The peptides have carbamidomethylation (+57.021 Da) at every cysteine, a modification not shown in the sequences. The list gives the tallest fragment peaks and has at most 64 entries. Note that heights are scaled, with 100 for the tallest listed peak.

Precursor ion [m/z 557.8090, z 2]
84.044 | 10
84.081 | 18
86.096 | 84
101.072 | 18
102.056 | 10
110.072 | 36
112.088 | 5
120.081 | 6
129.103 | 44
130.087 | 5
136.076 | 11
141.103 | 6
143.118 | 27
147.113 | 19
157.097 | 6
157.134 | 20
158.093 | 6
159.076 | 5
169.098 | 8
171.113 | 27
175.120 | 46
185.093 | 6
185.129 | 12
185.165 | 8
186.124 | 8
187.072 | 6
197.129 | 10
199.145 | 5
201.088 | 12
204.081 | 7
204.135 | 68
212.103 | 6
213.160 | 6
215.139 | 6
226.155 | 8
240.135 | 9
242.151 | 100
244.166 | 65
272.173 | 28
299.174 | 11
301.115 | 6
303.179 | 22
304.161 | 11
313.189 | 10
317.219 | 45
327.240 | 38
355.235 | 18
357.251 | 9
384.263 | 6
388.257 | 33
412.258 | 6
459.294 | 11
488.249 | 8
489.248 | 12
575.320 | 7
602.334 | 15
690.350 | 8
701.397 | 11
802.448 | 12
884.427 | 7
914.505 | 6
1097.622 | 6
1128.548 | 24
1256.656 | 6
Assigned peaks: 86.096: immonium L/I; 175.120: y1+; 303.179: y2+; 157.134: a2+; 101.072: immonium Q; 602.334: y5+; 489.248: y4+; 802.448: y7+; 185.129: b2+; 701.397: y6+; 313.189: b3+; 84.044: immonium Q-NH3; 158.093: y1-NH3+; 112.088: immonium R-NH3
Peptide call: ALQTVLADQR, 0.90
Modified residues: none | Chemical formula: C47H83N15O16 | Calculated monoisotopic mass: 1113.6142 Da | Precursor mass error: -9.7 ppm | Cleavages seen: 7 of 9 | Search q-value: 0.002 | Protein: Dimodular nonribosomal peptide synthase (dhbF14, A0ABY3ZFU4) | Precursor neutral mass: 1113.603 Da

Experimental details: Biological source: Streptomyces rimosus subsp. rimosus. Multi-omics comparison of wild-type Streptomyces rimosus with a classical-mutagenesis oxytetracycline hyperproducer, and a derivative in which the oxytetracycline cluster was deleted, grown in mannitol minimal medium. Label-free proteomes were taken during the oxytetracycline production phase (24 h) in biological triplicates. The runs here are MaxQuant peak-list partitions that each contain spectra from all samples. Recorded for this sample: material: cells. The proteins were cleaved with trypsin. Acquired on Q Exactive HF. These are deconvoluted peaks, so an ion of higher charge, the precursor included, can appear at its 1+ m/z.